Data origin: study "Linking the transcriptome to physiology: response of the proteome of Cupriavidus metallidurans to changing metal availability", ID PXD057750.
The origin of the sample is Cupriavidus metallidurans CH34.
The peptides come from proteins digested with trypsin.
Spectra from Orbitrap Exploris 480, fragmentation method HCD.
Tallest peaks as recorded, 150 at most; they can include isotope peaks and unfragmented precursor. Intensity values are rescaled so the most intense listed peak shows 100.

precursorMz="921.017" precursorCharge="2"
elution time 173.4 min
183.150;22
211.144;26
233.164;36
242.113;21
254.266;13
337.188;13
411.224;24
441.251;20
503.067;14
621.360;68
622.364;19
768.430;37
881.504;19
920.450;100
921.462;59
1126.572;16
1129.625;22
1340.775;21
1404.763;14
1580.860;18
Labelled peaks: 411.22 y3 +TYK, 621.36 y5 +PL, 768.43 y6 +F, 881.50 y7 +I, 1129.63 y9 +FT, 1580.86 y14, 233.16 a2, 183.15 internal PL-CO, 211.14 internal PL, 242.11 internal GPS, 622.36 y5 13C
Top candidate: FIGPSPLFTIFPLTYK, 90%
Modifications: none; Chemical formula: C94H137N17O21; Measured neutral mass: 1840.019 Da; Order taken from the database: F1-I2, G3-L7, F8-T9, P12-L13, T14-K16